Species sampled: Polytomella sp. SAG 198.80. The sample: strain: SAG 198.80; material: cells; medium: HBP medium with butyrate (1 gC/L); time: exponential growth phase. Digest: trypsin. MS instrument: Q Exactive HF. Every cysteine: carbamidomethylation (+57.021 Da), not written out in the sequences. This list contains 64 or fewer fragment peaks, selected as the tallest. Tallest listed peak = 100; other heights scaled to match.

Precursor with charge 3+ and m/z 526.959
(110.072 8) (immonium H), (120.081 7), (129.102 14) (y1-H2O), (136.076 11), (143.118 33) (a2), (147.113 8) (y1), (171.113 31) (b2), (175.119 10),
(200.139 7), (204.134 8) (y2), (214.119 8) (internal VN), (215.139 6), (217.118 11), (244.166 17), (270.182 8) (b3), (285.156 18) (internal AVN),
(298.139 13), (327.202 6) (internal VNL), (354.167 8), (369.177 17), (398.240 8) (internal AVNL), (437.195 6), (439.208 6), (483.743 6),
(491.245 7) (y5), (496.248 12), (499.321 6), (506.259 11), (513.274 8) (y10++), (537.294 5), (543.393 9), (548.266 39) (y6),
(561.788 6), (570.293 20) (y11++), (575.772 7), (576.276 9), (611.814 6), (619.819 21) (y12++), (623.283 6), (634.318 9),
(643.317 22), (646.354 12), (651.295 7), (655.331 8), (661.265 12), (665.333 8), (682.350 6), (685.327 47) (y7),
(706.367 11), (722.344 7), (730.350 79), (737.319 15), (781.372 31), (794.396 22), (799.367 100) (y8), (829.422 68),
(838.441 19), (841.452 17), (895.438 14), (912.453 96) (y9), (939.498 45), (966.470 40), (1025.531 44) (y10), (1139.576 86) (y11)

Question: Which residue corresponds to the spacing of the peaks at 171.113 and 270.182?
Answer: The step is 99.069; valine (V) has residue mass 99.068 and matches it.

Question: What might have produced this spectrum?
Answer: AVVAVNLINHGGTEGK - 99%

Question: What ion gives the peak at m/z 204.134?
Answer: m/z 204.134 is due to y2, that is, the last 2 residues (GK), charge 1+.